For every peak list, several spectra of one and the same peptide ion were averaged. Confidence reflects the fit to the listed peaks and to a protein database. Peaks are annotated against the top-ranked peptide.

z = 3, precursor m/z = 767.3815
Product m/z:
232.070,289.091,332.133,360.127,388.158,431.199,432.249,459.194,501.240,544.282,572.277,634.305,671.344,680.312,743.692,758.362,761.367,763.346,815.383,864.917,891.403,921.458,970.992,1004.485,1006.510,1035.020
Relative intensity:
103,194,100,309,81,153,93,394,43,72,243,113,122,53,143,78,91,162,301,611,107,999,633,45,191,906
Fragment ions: y4 at 432.25; y6 +SD at 634.31; y7 +E at 763.35; y8 +Q at 891.40; y9 +L at 1004.49; y12^2+ +PEE at 680.31; y13^2+ +R at 758.36; y14^2+ +N at 815.38; y15^2+ +V at 864.92; y16^2+ +I at 921.46; y17^2+ +V at 970.99; y18^2+ +A at 1006.51; y19^2+ +G at 1035.02; y20^3+ +C(+57.02) at 743.69; b2 +AC(+57.02) at 232.07; b3 +G at 289.09; b4 +A at 360.13; b5 +V at 459.19; b6 +I at 572.28; b7 +V at 671.34; a4 at 332.13; a5 at 431.20; a6 at 544.28; precursor-H2O^3+ at 761.37; C(+57.02)GAV internal at 388.16
Peptide: AC(+57.02)GAVIVNRPEELQESDVGTR
ID confidence: 0.99
Mods: carbamidomethylation on C2; Chemical formula: C94H158N30O35S; Calculated monoisotopic mass: 2299.1227 Da; Order not shown by the fragments: P10-E12, S16-D17, V18-R21

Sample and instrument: The sample was taken from Zea mays. Which fragmentation method? CID.